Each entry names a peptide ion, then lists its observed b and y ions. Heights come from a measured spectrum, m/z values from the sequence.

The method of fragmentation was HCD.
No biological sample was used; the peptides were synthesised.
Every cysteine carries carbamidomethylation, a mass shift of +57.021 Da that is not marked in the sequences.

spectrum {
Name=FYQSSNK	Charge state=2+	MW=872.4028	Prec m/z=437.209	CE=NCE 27
- 147.113 100 (y1)
- 311.139 15 (b2)
- 435.220 32 (y4)
- 563.278 73 (y5)
- 613.262 10 (b5)
- 726.342 43 (y6)
}

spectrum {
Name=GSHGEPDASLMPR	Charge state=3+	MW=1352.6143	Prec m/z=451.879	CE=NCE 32
- 175.119 33 (y1)
- 272.172 65 (y2)
- 282.120 11 (b3)
- 283.122 12 (b6++)
- 339.141 11 (b4)
- 340.635 7 (b7++)
- 376.154 9 (b8++)
- 403.212 100 (y3)
- 468.184 60 (b5)
- 516.296 73 (y4)
- 565.237 1 (b6)
- 603.328 67 (y5)
- 674.365 23 (y6)
- 680.263 26 (b7)
- 751.301 17 (b8)
- 789.392 5 (y7)
- 838.333 11 (b9)
- 951.417 3 (b10)
}

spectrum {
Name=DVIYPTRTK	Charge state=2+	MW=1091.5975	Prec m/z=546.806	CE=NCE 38
- 147.113 1 (y1)
- 215.103 51 (b2)
- 248.160 1 (y2)
- 301.685 13 (y5++)
- 328.187 11 (b3)
- 383.216 4 (y6++)
- 404.262 2 (y3)
- 489.293 1 (y8++)
- 491.250 1 (b4)
- 505.309 7 (y4)
- 602.362 100 (y5)
- 765.425 56 (y6)
- 878.509 21 (y7)
}

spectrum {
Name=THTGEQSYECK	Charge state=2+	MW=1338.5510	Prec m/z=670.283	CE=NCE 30
- 147.113 5 (y1)
- 239.114 100 (b2)
- 307.143 33 (y2)
- 340.162 17 (b3)
- 436.186 4 (y3)
- 619.759 7 (y10++)
- 686.281 6 (y5)
- 814.340 4 (y6)
- 1000.404 19 (y8)
- 1033.422 4 (b9)
- 1101.452 43 (y9)
}

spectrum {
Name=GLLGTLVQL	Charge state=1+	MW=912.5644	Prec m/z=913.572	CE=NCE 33
- 132.102 3 (y1)
- 171.113 26 (b2)
- 260.160 59 (y2)
- 284.197 68 (b3)
- 341.218 50 (b4)
- 359.229 21 (y3)
- 442.266 100 (b5)
- 472.313 4 (y4)
- 555.350 51 (b6)
- 573.361 2 (y5)
- 654.419 19 (b7)
- 743.466 3 (y7)
- 782.477 4 (b8)
}

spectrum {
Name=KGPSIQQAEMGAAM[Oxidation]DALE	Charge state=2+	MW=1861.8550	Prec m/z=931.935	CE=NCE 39
- 148.060 92 (y1)
- 186.124 10 (b2)
- 261.145 70 (y2)
- 370.208 20 (b4)
- 470.248 32 (b9++)
- 483.293 41 (b5)
- 564.279 16 (b11++)
- 611.351 57 (b6)
- 739.410 54 (b7)
- 810.447 70 (b8)
- 939.489 100 (b9)
- 1070.530 15 (b10)
- 1127.551 12 (b11)
- 1198.589 17 (b12)
- 1269.626 14 (b13)
}

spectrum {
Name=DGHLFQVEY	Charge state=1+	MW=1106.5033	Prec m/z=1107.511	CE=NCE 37
- 173.056 1 (b2)
- 182.081 1 (y1)
- 310.115 100 (b3)
- 423.199 29 (b4)
- 570.267 11 (b5)
- 698.326 5 (b6)
- 797.394 1 (b7)
}

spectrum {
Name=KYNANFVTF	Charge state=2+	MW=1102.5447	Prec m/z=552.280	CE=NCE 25
- 166.086 56 (y1)
- 267.134 100 (y2)
- 292.166 1 (b2)
- 296.148 1 (b5++)
- 366.202 2 (y3)
- 369.682 7 (b6++)
- 406.208 1 (b3)
- 419.216 5 (b7++)
- 469.740 31 (b8++)
- 477.246 3 (b4)
- 513.271 1 (y4)
- 591.289 11 (b5)
- 738.357 37 (b6)
- 837.425 75 (b7)
- 938.473 35 (b8)
}

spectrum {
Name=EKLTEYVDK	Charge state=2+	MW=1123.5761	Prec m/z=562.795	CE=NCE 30
- 147.113 21 (y1)
- 258.145 9 (b2)
- 262.140 35 (y2)
- 361.208 15 (y3)
- 371.229 22 (b3)
- 434.227 1 (y7++)
- 472.277 2 (b4)
- 498.274 23 (y8++)
- 524.271 27 (y4)
- 601.319 2 (b5)
- 653.314 23 (y5)
- 754.362 81 (y6)
- 764.383 2 (b6)
- 863.451 2 (b7)
- 867.446 100 (y7)
- 978.478 5 (b8)
- 995.541 2 (y8)
}